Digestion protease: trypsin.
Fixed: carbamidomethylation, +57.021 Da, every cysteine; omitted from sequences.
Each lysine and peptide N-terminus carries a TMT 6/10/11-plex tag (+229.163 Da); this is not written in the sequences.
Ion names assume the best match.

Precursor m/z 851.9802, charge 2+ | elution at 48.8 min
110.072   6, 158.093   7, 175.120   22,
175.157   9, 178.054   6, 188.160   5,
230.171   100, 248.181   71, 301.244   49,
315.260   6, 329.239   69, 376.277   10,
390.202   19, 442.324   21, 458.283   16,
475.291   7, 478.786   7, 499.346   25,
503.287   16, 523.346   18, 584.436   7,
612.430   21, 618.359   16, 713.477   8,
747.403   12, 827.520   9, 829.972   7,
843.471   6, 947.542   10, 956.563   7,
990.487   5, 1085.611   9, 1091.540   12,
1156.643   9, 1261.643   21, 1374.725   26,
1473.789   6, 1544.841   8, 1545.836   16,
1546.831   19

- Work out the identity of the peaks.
  175.120 y1, 618.359 y6, 747.403 y7, 990.487 y9, 1091.540 y10, 1261.643 y12, 1374.725 y13, 329.239 b1, 442.324 b2, 499.346 b3, 612.430 b4, 713.477 b5, 827.520 b6, 956.563 b7, 1085.611 b8, 1156.643 b9, 158.093 y1-NH3, 301.244 a1, 584.436 a4, 843.471 p-NH3++, 230.171 whole tag

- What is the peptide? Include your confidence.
  VIGITNEEAISTAR, 0.99

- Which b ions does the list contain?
  b1, b2, b3, b4, b5, b6, b7, b8 and b9.